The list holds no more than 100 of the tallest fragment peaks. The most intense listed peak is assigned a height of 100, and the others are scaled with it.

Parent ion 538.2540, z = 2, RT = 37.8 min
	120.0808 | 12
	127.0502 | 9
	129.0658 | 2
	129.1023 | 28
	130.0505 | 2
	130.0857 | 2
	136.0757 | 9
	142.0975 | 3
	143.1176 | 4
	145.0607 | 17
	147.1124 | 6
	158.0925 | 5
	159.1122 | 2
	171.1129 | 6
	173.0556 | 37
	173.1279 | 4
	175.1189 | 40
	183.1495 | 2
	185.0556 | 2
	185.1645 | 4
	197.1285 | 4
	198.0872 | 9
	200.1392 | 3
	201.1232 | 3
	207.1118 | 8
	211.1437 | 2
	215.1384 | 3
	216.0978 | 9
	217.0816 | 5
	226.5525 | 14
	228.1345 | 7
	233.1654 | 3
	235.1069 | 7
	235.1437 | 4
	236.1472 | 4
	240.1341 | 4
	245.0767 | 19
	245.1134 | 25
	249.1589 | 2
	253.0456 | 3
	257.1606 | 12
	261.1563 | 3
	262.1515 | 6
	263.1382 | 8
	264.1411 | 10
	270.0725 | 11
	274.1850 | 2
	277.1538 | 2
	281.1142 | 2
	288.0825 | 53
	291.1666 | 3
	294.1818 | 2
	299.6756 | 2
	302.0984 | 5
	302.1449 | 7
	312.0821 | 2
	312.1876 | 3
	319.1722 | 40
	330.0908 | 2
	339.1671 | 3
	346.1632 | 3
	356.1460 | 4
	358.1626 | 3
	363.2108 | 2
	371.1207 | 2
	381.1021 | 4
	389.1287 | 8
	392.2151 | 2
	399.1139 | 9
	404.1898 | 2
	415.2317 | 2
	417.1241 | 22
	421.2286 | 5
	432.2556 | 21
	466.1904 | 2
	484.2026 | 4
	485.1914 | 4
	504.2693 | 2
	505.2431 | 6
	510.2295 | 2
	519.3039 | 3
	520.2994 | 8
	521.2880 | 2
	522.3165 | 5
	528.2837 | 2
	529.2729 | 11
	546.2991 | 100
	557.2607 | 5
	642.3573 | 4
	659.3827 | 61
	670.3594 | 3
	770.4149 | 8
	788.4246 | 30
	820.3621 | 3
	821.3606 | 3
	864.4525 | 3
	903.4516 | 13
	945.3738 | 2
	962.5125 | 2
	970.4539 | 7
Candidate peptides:
- DGDEINLGSR 0.99
Modified residues: none
Chemical formula: C42H70N14O19
Matched intensity: 62%
Taxon: Fervidobacterium pennivorans
Neutral mass: 1074.493 Da
Fragment annotation: 175.1189 y1 +R, 262.1515 y2 +S, 319.1722 y3 +G, 432.2556 y4 +L, 546.2991 y5 +N, 659.3827 y6 +I, 788.4246 y7 +E, 903.4516 y8 +D, 173.0556 b2 +DG, 288.0825 b3 +D, 417.1241 b4 +E, 158.0925 y1-17, 302.1449 y3-17, 415.2317 y4-17, 528.2837 y5-18, 529.2729 y5-17, 642.3573 y6-17, 770.4149 y7-18, 270.0725 b3-18, 399.1139 b4-18, 145.0607 a2, 389.1287 a4, 143.1176 int(LG-28), 171.1129 int(LG), 200.1392 int(IN-28), 217.0816 int(DE-28), 228.1345 int(IN), 245.0767 int(DE), 302.0984 int(GDE), 358.1626 int(DEI)

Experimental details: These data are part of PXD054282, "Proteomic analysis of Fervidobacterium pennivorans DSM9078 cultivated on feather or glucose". This one is from Fervidobacterium pennivorans DSM 9078. Conditions of this sample: strain: DSM 9078; genome: CP003260. Protease used: trypsin. For these measurements the instrument was Orbitrap Exploris 480.